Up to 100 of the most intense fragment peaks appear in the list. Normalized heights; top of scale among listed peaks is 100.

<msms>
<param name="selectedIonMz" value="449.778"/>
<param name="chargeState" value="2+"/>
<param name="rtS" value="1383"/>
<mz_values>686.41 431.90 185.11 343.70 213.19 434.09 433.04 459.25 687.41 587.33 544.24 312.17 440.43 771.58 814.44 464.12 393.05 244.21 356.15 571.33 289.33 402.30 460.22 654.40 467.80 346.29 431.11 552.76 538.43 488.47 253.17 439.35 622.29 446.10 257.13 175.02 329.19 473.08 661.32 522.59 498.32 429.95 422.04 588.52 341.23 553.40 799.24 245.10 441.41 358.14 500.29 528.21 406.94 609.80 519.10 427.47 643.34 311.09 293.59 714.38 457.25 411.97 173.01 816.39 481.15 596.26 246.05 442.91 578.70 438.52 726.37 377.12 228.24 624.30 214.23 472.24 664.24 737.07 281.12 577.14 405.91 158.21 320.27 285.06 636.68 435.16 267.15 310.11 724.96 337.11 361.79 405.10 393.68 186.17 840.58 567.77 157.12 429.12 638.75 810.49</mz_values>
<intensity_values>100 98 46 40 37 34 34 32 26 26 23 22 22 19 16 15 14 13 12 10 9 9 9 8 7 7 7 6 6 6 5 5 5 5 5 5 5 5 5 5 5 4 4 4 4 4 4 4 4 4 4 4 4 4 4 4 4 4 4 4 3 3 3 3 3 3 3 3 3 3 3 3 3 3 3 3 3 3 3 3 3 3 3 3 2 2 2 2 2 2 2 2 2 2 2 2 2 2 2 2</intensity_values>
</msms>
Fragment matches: [(157.12, "y1-H2O"), (185.11, "a2"), (213.19, "b2"), (312.17, "b3"), (343.70, "y6(2+)"), (402.30, "y3"), (459.25, "y4"), (460.22, "y4 13C"), (587.33, "y5"), (588.52, "y5 13C"), (686.41, "y6"), (687.41, "y6 13C")]
Putative peptide: VIVQGNLR, 0.99
Mods: none; Bond coverage: 4 of 7; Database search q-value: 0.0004; Residues the ladder does not order: V1-I2, N6-R8

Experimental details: Source organism: Cutibacterium granulosum DSM 20700. The proteins were cleaved with trypsin. How were the spectra acquired? On Orbitrap Fusion Lumos, using CID. Fragment m/z values are accurate only to about 0.5.